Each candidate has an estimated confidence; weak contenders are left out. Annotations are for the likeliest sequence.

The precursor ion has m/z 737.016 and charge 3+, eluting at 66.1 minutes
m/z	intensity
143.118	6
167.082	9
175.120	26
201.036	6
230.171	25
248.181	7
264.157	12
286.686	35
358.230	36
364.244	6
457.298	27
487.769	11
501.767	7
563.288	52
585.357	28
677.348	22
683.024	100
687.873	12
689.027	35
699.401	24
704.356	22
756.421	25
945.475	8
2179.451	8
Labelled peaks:
mz,ion
175.120,y1 +R
286.686,y4^2+ +IQR
358.230,b1 +[+229.1629]-Q
457.298,b2 +V
585.357,b3 +Q
699.401,b4 +N
756.421,b5 +G
704.356,precursor-H3PO4^3+
230.171,intact tag
Top candidate: [+229.1629]-QVQNGPS[+79.9663]PEEM[+15.9949]DIQRR
Estimated confidence: strong
Mods: a TMT 6/10/11-plex tag on the N-terminus, phosphorylation on S7 and oxidation on M11; Formula: C84[13C]4H147N27[15N]O34PS; Theoretical neutral mass: 2208.0197 Da; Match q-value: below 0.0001; Source protein: Ena/VASP-like protein (Evl, P70429); Measured neutral mass: 2208.026 Da; Stretches of unproven order: P6-D12, I13-R15

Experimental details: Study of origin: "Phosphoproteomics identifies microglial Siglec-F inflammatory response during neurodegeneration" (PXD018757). The sample was sourced from Mus musculus. Sample conditions: method: TMT labelled, phosphopeptide enrichment, LC-MS/MS. Enzymatic digestion was performed using trypsin. Method used for fragmentation: HCD.